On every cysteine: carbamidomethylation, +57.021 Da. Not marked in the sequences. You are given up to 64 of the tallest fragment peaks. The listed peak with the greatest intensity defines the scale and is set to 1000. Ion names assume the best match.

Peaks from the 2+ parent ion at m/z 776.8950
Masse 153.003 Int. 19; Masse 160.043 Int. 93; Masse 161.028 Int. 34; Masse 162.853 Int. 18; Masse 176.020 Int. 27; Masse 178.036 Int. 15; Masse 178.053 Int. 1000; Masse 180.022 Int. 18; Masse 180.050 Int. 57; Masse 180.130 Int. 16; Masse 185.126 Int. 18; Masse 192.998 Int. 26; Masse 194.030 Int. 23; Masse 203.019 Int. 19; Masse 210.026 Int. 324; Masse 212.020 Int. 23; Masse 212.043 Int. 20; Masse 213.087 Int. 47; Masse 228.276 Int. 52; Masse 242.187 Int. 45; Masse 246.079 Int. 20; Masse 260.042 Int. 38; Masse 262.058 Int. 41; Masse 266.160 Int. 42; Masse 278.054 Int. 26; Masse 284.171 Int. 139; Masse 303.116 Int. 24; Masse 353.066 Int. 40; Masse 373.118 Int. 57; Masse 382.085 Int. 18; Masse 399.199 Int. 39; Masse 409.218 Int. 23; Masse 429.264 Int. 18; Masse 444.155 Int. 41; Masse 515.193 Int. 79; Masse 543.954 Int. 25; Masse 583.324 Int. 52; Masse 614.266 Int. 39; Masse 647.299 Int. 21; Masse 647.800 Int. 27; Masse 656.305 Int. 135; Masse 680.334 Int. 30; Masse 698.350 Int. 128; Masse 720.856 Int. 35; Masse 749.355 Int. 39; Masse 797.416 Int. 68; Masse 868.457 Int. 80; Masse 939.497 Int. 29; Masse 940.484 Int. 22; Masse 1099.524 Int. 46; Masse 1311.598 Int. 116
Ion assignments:
mz,ion
242.19,b2
266.16,y2-H2O
284.17,y2
373.12,int. PDC
399.20,y3
444.16,int. PDCA
515.19,int. PDCAA
583.32,y5
614.27,int. PDCAAV
647.30,y12-H2O++
647.80,y12-NH3++
656.31,y12++
680.33,y6-H2O
698.35,y6
797.42,y7
868.46,y8
939.50,y9
1099.52,y10
1311.60,y12
Best match: LKPDCAAVN[+0.9840]AIDHK, probability 99%
Mods: deamidation on N9
Intensity explained: 35%
Cleavages seen: 9 of 13
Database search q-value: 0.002
Observed mass: 1551.775 Da

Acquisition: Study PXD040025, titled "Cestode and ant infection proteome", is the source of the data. The biological source of the sample is Temnothorax nylanderi. Haemolymph in ammonium bicarbonate, reduced (DTT), alkylated (iodoacetamide), LysC/trypsin digested, C18 StageTip; nanoLC 50 cm C18, 90 min gradient, Orbitrap Exploris 480 Top20 DDA with HCD. Protease: trypsin. Spectra were acquired by HCD fragmentation.